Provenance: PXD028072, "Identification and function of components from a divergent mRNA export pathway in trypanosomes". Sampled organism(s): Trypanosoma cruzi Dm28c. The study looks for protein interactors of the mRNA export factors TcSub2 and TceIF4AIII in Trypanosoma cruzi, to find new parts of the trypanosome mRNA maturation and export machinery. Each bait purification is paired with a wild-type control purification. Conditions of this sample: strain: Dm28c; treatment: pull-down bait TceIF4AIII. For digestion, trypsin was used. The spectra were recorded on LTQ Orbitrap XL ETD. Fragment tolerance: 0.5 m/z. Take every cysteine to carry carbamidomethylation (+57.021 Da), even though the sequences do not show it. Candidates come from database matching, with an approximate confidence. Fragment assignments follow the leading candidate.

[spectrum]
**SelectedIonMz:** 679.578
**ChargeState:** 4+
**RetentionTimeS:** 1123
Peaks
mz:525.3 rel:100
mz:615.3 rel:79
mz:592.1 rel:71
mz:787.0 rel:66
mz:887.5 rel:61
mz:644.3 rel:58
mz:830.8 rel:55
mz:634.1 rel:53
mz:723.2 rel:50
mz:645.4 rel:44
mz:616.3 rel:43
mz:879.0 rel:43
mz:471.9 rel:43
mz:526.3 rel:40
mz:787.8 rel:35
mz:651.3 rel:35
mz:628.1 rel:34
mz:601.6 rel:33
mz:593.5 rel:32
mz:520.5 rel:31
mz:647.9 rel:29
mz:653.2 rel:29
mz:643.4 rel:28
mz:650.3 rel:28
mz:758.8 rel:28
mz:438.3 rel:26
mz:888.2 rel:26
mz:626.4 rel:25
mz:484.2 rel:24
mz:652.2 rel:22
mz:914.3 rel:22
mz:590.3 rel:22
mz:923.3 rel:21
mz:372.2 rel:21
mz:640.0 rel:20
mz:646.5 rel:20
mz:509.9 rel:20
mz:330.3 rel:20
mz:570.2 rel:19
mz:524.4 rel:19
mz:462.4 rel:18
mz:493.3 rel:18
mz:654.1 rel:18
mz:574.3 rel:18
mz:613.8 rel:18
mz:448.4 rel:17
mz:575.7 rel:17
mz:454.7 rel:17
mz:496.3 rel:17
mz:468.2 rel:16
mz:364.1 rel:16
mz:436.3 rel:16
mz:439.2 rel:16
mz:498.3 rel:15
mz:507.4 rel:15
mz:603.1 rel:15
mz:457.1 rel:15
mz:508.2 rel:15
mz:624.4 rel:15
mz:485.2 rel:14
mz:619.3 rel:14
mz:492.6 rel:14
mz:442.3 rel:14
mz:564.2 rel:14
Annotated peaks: 590.3 [y(5)] | 723.2 [y(13)++] | 787.0 [y(15)++] | 525.3 [y(15)+++] | 830.8 [y(16)++] | 887.5 [y(17)++] | 592.1 [y(17)+++] | 923.3 [y(18)++] | 615.3 [b(6)] | 372.2 [b(7)++] | 436.3 [b(8)++] | 471.9 [b(9)++] | 484.2 [b(5)-NH3]
Call: KGSNNNQQANSGATPAQAEEKETNVK - 90%
PTMs: none | Monoisotopic mass: 2714.2856 Da | Backbone bonds with an ion: 8 of 25 | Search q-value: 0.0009 | Neutral mass: 2714.283 Da | Order not shown by the fragments: K1-N6, G12-A13, T14-K21, E22-K26